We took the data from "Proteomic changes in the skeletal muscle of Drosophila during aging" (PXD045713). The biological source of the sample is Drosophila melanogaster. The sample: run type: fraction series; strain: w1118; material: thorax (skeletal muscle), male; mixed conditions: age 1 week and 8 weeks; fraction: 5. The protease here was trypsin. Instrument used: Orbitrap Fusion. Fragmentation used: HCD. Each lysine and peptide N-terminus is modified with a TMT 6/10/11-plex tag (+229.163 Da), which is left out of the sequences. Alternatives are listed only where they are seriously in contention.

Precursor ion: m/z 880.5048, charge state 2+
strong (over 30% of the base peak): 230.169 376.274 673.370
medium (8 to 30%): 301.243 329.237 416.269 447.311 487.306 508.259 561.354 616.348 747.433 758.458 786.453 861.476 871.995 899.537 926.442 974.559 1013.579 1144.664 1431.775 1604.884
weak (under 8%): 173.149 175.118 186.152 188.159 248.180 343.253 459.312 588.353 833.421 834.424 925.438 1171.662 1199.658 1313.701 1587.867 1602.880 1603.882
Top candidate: VSAEGILNWNAK (confidence 0.99)
Modified residues: only the fixed ones
Elemental formula: C74[13C]8H132N18[15N]2O22
Error: -4.8 ppm
Explained intensity: 84%
Backbone bonds with an ion: 11 of 11
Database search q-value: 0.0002
Organism: Drosophila melanogaster
Fragment matches:
mz,ion
230.169,tag ion
673.370,b5
376.274,y1
786.453,b6
329.237,b1
301.243,a1
447.311,y2
561.354,y3
616.348,b4
899.537,b7
1013.579,b8
747.433,y4
416.269,b2
861.476,y5
974.559,y6
758.458,a6
487.306,b3
1144.664,y8
1431.775,y11
871.995,parent-17^2
588.353,a4
1313.701,b10
459.312,a3
1171.662,a9
1199.658,b9